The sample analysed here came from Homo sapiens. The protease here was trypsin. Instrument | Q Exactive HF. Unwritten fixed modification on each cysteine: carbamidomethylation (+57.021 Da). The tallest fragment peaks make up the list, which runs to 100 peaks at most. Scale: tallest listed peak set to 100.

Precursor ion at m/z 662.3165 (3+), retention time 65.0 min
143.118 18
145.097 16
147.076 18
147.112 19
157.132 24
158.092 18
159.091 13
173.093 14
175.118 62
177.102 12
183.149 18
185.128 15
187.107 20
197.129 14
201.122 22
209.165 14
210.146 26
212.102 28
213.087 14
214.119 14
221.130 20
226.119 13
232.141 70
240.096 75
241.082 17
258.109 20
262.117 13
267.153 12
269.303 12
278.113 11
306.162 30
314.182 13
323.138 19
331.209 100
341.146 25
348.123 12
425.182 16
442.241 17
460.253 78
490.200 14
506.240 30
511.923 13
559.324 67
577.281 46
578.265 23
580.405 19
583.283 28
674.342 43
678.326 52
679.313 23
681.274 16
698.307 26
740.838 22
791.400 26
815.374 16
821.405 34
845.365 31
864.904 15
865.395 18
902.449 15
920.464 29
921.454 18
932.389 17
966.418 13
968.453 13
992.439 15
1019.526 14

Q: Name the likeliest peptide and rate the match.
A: IASEMAYEAVELTAAEMR
Match confidence: 99%
Also possible: none close

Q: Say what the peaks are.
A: {"157.132": "a2", "158.092": "y1-NH3", "175.118": "y1", "185.128": "b2", "306.162": "y2", "348.123": "internal-SEM", "506.240": "y4", "577.281": "y5", "678.326": "y6", "791.400": "y7", "902.449": "y8-H2O", "920.464": "y8", "966.418": "b9", "1019.526": "y9"}

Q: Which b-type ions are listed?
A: b2 and b9.

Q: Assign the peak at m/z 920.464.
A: It is y8 at m/z 920.464: the last 8 residues (ELTAAEMR), charge 1+.

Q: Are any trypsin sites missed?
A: No.